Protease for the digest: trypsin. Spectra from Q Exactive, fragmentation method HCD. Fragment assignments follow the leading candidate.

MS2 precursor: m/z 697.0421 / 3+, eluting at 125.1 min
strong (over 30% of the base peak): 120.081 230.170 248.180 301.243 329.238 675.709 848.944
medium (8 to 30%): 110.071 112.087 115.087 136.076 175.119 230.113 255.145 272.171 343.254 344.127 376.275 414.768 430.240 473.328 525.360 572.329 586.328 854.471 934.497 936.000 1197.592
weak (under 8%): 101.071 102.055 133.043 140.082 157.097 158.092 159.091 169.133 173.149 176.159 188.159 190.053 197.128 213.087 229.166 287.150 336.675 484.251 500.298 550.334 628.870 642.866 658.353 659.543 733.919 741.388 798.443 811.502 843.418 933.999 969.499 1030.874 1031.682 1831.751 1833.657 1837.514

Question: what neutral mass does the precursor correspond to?
Taking the proton mass 1.00728 off the m/z and then multiplying by 3 gives 2088.104 Da.

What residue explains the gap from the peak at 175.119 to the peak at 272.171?
Gap 97.052: proline (P), residue mass 97.053.

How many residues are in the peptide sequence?
A total of 16 residues.

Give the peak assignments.
y1 175.119 | y2 272.171 | y4 430.240 | y6 658.353 | b1 329.238 | b3 525.360 | b5 2+ 414.768 | b8 2+ 586.328 | b9 2+ 642.866 | y1-NH3 158.092 | y2-NH3 255.145 | y7-CH4SO 741.388 | y8-CH4SO 854.471 | y9-CH4SO 969.499 | y11-CH4SO 1197.592 | b5-NH3 811.502 | a1 301.243 | precursor-CH4SO 3+ 675.709 | int PMD 344.127 | int PVFR 500.298 | imm. E 102.055 | imm. R-NH3 112.087 | imm. F 120.081 | whole tag 230.170

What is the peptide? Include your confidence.
[TMT6plex]-VPVFRPMDLM[Oxidation]VEASPR
Confidence: 99%